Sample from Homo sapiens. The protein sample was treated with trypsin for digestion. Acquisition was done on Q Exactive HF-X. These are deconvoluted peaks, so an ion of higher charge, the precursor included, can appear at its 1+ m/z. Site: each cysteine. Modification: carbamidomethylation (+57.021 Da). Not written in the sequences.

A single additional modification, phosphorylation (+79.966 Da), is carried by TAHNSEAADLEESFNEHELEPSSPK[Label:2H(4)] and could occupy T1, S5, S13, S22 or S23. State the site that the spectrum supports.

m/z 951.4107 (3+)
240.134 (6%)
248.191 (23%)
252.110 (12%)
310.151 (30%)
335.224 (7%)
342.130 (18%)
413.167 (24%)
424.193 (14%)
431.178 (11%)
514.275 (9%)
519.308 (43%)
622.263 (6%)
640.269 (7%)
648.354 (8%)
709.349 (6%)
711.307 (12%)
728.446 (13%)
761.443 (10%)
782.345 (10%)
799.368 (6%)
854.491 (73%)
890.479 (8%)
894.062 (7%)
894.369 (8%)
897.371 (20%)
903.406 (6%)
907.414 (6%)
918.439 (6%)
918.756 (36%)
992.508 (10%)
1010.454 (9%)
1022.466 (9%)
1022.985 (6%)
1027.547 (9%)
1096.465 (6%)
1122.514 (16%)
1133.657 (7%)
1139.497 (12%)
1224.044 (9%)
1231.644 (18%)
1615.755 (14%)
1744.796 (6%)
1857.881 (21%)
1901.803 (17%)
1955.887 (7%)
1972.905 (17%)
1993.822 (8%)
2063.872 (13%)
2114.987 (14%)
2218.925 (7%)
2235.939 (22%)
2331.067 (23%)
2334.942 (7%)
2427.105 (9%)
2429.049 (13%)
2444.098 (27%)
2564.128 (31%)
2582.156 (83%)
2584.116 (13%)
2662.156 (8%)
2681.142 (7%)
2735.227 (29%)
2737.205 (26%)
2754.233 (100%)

The observation of b7 at 711.307, b9 at 897.371 and b11 at 1139.497 is consistent with S13 and inconsistent with S5. The ions y5 at 519.308, y7 at 761.443 and y9 at 1027.547 fit S13 and not S22. A modification at S13 accounts for y5 at 519.308, y7 at 761.443 and y9 at 1027.547, whereas one at S23 does not. TAHNSEAADLEES[Phospho]FNEHELEPSSPK[Label:2H(4)], modified at S13.

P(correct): 99%
Peak annotations:
* 248.191 = y2
* 252.110 = int HN
* 310.151 = b3
* 335.224 = y3
* 424.193 = b4
* 514.275 = y9++
* 519.308 = y5
* 622.263 = b6-H2O
* 640.269 = b6
* 648.354 = y6
* 709.349 = y12++
* 711.307 = b7
* 761.443 = y7
* 782.345 = b8
* 890.479 = y8
* 897.371 = b9
* 918.756 = prec-H3PO4+++
* 1010.454 = b10
* 1027.547 = y9
* 1122.514 = y20-H3PO4++
* 1139.497 = b11
* 1615.755 = y14-H3PO4
* 1744.796 = y15-H3PO4
* 1857.881 = y16-H3PO4
* 1972.905 = y17-H3PO4
* 1993.822 = b18-H3PO4
* 2114.987 = y19-H3PO4
* 2235.939 = b20-H3PO4
* 2331.067 = y21-H3PO4
* 2429.049 = y21
* 2582.156 = y23-H3PO4